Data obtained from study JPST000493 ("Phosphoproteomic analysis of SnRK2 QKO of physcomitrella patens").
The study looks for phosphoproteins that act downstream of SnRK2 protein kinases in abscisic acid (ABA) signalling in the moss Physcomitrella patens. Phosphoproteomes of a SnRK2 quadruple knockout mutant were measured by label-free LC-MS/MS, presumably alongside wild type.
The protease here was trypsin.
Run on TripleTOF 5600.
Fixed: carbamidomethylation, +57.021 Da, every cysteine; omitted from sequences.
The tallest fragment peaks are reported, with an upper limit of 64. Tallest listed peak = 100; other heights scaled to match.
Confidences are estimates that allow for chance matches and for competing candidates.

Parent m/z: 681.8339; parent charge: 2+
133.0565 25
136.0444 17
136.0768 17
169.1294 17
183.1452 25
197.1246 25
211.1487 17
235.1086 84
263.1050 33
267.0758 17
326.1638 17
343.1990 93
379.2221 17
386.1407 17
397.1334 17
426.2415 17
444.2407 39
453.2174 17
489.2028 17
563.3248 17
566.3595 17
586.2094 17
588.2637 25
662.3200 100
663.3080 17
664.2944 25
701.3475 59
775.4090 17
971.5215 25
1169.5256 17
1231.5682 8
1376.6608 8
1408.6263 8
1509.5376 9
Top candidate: DFEPVLSMTPLN
Assignment confidence: 0.99
Mods: none
Monoisotopic mass: 1361.6537 Da
Error: -0.3 ppm
Cleavages seen: 7 of 11
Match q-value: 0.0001
Assignments: 235.1086 is a2, 263.1050 is b2, 343.1990 is y3, 426.2415 is y4-H2O, 444.2407 is y4, 489.2028 is b4, 588.2637 is b5, 662.3200 is y6, 701.3475 is b6, 775.4090 is y7, 971.5215 is y9